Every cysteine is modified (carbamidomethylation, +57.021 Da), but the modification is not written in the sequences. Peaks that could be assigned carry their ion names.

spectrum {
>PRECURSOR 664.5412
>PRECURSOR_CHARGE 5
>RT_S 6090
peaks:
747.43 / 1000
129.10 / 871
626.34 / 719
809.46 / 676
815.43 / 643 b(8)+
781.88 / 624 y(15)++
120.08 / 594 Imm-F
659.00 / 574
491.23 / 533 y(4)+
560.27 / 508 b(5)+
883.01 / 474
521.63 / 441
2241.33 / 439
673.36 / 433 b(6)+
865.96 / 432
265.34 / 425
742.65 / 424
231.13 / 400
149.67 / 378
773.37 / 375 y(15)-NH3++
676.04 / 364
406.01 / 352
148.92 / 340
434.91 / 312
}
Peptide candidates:
#1 DTTKNIAAAAVEKGTTAIGSARDTVANTVHSTF | toss-up
Observed mass: 3317.670 Da

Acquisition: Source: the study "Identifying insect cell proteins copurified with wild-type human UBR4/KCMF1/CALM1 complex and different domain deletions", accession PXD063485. Source organism: Trichoplusia ni. Complexes overexpressed in High Five cells, purified by HisTrap and size-exclusion chromatography; in-solution urea denaturation, DTT/IAA, digestion with trypsin, LysC or AspN (semi-specific N-terminal search); Orbitrap Exploris 480. Sample details: strain: High Five cells; material: purified recombinant human UBR4/KCMF1/CALM1 complex with copurified insect proteins; extract: HisTrap affinity and size-exclusion purification. Enzymatic digestion was performed using Asp-N. Instrument and fragmentation method: Orbitrap Exploris 480, HCD.